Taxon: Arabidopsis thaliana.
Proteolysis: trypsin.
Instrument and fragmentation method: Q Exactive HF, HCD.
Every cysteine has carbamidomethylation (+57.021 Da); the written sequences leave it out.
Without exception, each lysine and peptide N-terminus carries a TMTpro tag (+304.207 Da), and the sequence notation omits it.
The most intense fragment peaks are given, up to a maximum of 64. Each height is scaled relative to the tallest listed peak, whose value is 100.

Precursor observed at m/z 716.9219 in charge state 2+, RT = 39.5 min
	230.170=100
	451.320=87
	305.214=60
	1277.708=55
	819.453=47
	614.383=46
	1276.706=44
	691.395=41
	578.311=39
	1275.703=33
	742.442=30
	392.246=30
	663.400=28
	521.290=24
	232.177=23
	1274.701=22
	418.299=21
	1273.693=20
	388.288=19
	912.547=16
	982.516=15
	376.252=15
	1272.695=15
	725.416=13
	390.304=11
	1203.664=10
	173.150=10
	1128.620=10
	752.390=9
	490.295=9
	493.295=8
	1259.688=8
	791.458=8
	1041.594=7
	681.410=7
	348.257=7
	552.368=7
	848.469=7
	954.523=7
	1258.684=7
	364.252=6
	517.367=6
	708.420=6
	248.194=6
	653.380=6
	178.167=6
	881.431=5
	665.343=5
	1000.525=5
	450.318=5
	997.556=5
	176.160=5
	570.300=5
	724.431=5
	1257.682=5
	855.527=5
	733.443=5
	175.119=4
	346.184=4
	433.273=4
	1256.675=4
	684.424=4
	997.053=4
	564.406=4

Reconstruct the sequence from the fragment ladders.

Precursor m/z = 716.9219, charge = 2+, neutral mass = 1431.829 Da.

The y ions, taken from the C-terminus, build up from water plus a proton (19.018):
y1 451.320: +432.302 = K(+304.21)
y2 614.383: +163.063 = Y
y3 742.442: +128.059 = Q
y4 855.527: +113.085 = L/I
y5 912.547: +57.020 = G
y6 1041.594: +129.047 = E
Interval from the last y ion to the full peptide (MH+): 391.24 = S with the terminal +304.21

b ions read from the N-terminal end; the starting point is a proton (1.007):
b1 392.246: +391.239 = S with the terminal +304.21
b2 521.290: +129.044 = E
b3 578.311: +57.021 = G
b4 691.395: +113.084 = L/I
b5 819.453: +128.058 = Q
b6 982.516: +163.063 = Y
Last b -> MH+ - H2O (whole peptide): 432.31 = K(+304.21)

The matched sequence, SEGIQYK, has a theoretical mass of 1431.822 Da. The mass differences alone cannot distinguish L from I.

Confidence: 0.99
Assignments:
305.214 → whole tag
364.252 → a1
392.246 → b1
451.320 → y1
493.295 → a2
521.290 → b2
578.311 → b3
614.383 → y2
663.400 → a4
691.395 → b4
724.431 → y3-H2O
725.416 → y3-NH3
742.442 → y3
791.458 → a5
819.453 → b5
855.527 → y4
912.547 → y5
954.523 → a6
982.516 → b6
1041.594 → y6